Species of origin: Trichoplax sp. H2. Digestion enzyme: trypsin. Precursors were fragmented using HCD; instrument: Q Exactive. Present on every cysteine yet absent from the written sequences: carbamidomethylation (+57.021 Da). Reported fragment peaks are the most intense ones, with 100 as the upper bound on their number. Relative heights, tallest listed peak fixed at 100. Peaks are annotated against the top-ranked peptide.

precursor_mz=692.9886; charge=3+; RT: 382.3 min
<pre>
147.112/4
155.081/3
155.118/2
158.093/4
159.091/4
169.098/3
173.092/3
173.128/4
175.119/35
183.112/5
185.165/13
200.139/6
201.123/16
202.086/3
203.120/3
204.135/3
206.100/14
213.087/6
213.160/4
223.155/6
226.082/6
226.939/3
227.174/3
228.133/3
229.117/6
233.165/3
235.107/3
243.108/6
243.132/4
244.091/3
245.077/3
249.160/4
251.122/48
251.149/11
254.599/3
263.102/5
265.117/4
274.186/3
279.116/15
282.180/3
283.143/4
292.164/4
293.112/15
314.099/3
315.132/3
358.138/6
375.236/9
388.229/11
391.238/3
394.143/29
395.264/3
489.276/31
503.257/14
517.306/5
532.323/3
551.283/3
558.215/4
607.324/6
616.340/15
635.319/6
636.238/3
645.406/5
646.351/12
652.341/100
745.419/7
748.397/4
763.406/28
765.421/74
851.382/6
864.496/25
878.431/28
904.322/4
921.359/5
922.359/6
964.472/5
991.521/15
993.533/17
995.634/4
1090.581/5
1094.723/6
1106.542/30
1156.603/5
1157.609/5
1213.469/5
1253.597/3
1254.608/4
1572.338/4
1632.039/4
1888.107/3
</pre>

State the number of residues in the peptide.
Peptide length = 17 residues.

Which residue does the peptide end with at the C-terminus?
Arginine (R)

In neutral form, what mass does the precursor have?
From (m/z − 1.00728) × 3 we get 2075.944 Da.

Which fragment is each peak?
y1: 175.12
y3: 375.24
y4: 489.28
y5: 652.34
y6: 765.42
y7: 864.50
y8: 993.53
y9: 1156.60
b3: 315.13
b5: 558.22
b8: 921.36
b10: 1213.47
y1-NH3: 158.09
y5-NH3: 635.32
y6-NH3: 748.40
b8-NH3: 904.32
a2: 173.09
int NQD: 358.14
b8 13C: 922.36
y9 13C: 1157.61

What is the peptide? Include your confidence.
{"AENQDSEFYEVIYNSLR": 0.99}
Further peaks fit a co-eluting peptide: MFDLDFLDNVR, 2+, precursor 692.83. Ions: y2 274.19, b2 279.12, y3 388.23, b3 394.14, y4 503.26, y5 616.34, y6 763.41, y7 878.43, y8 991.52, y9 1106.54